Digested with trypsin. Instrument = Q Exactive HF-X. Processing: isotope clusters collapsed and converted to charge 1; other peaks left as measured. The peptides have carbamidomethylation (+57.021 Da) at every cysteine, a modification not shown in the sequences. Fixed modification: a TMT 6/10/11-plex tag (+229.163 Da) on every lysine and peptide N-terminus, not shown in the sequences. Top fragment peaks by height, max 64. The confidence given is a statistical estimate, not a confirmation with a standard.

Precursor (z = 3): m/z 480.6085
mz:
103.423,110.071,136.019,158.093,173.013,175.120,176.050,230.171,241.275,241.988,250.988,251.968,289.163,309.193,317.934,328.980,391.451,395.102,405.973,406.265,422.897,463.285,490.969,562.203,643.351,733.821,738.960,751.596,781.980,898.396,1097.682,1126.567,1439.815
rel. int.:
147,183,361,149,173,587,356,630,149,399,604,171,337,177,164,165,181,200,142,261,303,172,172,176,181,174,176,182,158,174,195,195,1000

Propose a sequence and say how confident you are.
SHKNPENR, near certain, 98%

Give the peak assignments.
| m/z | ion |
|---|---|
| 110.071 | H immonium |
| 158.093 | y1-17 |
| 175.120 | y1 |
| 230.171 | tag ion |
| 289.163 | y2 |
| 406.265 | b3^2 |
| 463.285 | b4^2 |
| 1439.815 | prec |

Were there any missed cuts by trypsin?
1 skipped, after K3.